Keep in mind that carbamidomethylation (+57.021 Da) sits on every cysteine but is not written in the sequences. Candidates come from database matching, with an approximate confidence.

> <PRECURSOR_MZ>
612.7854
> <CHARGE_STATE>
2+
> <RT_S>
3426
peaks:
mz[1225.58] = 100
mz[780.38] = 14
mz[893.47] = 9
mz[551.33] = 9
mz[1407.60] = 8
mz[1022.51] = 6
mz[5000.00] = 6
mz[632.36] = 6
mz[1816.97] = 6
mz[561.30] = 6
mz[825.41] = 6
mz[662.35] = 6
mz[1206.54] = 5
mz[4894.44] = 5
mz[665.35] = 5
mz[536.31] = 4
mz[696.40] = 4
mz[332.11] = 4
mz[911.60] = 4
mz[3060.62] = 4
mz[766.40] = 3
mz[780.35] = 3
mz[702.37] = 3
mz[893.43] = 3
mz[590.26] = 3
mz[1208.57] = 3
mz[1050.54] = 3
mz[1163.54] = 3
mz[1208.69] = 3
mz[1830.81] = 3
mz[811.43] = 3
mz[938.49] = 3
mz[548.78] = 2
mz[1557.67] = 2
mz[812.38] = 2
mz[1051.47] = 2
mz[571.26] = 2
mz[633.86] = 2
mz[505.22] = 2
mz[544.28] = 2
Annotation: 332.11 is b3, 536.31 is y4, 665.35 is y5, 780.38 is y6, 893.47 is y7, 1022.51 is y8
Putative IDs:
- SDEIDEFLEK	very strong
PTMs: none
Formula: C53H81N11O22
Mass error: +0.4 ppm
Backbone bonds with an ion: 5 of 9
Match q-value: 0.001
Residues the ladder does not order: S1-D2, F7-K10

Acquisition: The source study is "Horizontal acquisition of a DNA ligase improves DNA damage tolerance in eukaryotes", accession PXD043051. Species of origin: Adineta vaga. The proteins underwent trypsin digestion. Which instrument? timsTOF Pro.